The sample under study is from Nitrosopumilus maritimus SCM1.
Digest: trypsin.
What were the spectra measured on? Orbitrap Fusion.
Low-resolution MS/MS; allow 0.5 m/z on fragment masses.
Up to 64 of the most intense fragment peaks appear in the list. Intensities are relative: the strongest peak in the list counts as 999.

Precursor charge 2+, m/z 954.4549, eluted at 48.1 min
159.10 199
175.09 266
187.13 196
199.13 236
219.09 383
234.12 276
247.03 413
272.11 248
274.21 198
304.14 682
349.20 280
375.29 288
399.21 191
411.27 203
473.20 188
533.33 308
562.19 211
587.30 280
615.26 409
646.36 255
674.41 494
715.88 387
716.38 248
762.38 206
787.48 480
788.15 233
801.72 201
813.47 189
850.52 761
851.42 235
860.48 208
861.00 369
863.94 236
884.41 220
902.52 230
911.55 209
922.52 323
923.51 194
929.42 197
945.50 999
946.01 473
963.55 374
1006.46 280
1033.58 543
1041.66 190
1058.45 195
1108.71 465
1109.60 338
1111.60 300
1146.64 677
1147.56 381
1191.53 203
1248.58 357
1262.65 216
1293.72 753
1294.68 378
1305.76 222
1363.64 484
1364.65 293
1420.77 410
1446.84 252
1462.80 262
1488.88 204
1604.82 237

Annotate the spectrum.
m/z 175.09: y1+
m/z 272.11: b3-H2O+
m/z 304.14: y2+
m/z 587.30: a6+
m/z 615.26: b6+
m/z 646.36: b12++
m/z 674.41: y6+
m/z 715.88: y12++
m/z 762.38: b7+
m/z 787.48: y7+
m/z 860.48: y15++
m/z 884.41: y8-H2O+
m/z 902.52: y8+
m/z 945.50: prec-H2O++
m/z 1006.46: b9+
m/z 1033.58: y9+
m/z 1146.64: y10+
m/z 1147.56: y10+ M+1
m/z 1293.72: y11+
m/z 1294.68: y11+ M+1
m/z 1604.82: b15+

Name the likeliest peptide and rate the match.
STTMGHFLMDLGVVDER [confident, 99%]

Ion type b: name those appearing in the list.
b6, b7, b9, b12 and b15.